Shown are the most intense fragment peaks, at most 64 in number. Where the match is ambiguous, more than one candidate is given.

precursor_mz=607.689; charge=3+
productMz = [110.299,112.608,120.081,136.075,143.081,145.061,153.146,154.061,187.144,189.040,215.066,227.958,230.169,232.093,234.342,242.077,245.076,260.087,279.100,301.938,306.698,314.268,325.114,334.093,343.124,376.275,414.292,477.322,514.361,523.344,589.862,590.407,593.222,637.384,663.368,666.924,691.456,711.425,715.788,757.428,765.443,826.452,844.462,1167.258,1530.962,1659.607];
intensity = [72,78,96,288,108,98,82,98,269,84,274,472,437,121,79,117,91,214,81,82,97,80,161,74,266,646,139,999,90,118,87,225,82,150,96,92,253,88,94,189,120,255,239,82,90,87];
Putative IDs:
  (+229.16)-AIVDESVLQNFK(+229.16) (confidence 99%)
Modifications: a TMT 6/10/11-plex tag on the N-terminus and a TMT 6/10/11-plex tag on K12
Cleavages seen: 7 of 11
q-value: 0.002
Source protein: Uncharacterized protein, isoform C (Dmel\CG5756, A1ZB32)
Residues: 858-869
Organism: Drosophila melanogaster
Assigned peaks: y1 at 376.275, y2 at 523.344, y3 at 637.384, y4 at 765.443, b2 at 414.292, b5 at 757.428, b6 at 844.462, b6-H2O at 826.452, Imm-F at 120.081, whole tag at 230.169

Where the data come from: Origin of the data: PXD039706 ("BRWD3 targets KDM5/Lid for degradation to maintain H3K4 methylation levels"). Sample from Drosophila melanogaster. Sample details: material: embryos; time: 18-24 h after egg laying; extract: anti-HA immunoprecipitation; mixed conditions: BRWD3-HA IP and Oregon-R control IP, 3 replicates each. Proteolysis was carried out with trypsin. These are HCD spectra acquired on Orbitrap Fusion.